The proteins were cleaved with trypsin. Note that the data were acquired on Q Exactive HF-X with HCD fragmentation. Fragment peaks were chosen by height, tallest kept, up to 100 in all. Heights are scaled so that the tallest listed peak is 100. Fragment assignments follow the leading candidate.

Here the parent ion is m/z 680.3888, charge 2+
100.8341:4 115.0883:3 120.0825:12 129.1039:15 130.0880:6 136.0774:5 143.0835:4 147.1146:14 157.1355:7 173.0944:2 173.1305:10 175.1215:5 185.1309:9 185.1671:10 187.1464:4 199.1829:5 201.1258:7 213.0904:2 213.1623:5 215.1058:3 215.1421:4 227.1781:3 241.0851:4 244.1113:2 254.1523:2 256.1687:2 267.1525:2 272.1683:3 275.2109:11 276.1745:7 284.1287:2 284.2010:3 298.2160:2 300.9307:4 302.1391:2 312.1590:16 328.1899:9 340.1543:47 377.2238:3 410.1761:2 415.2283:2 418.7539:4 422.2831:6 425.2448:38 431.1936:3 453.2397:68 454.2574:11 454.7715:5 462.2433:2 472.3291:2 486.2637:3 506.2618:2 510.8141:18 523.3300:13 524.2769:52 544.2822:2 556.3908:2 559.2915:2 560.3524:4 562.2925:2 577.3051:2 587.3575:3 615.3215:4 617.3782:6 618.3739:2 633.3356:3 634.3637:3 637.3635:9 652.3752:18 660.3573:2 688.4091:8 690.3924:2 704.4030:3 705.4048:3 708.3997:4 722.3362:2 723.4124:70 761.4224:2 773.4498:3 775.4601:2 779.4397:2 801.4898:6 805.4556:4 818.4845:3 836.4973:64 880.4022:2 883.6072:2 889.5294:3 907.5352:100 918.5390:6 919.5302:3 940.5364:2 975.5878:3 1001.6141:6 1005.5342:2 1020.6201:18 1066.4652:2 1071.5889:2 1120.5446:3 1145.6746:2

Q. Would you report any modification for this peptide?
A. Yes, the peptide is modified: cyclisation to pyroglutamate on the N-terminus.

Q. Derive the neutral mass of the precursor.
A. 1358.763 Da, the result of (m/z minus 1.00728) times 2.

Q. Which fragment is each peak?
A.
  120.0825 imm F
  129.1039 y1-H2O
  130.0880 y1-NH3
  147.1146 y1
  157.1355 int IA-CO
  185.1309 int IA
  185.1671 int VI-CO
  213.0904 a2
  213.1623 int VI
  241.0851 b2
  256.1687 int ALA
  275.2109 y2
  276.1745 int FK
  284.1287 int AET-H2O
  284.2010 int VIA
  298.2160 int IAL
  302.1391 int AET
  312.1590 a3
  340.1543 b3
  377.2238 int TFK
  418.7539 y7^2
  422.2831 y3
  425.2448 a4
  453.2397 b4
  506.2618 b5-H2O
  510.8141 y9^2
  523.3300 y4
  524.2769 b5
  560.3524 y10^2
  634.3637 y5-H2O
  637.3635 b6
  652.3752 y5
  690.3924 b7-H2O
  705.4048 y6-H2O
  708.3997 b7
  723.4124 y6
  818.4845 y7-H2O
  836.4973 y7
  889.5294 y8-H2O
  907.5352 y8
  1020.6201 y9

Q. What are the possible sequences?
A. (pyro)-QEVIALAETFKK
Confidence: 0.99
Other contenders: n/a

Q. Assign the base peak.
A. m/z: 907.5352 | Ion: y8 | Description: the last 8 residues (ALAETFKK), charge 1+

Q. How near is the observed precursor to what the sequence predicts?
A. Computed m/z 680.3796, giving +13.6 ppm error.

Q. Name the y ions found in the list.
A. y1, y2, y3, y4, y5, y6, y7, y8, y9 and y10.

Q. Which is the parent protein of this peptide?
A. Aminotransferase (KII88_00870, A0AB35FWW1, Leuconostoc gelidum), residues 187 to 198 (shared; other genes: 2).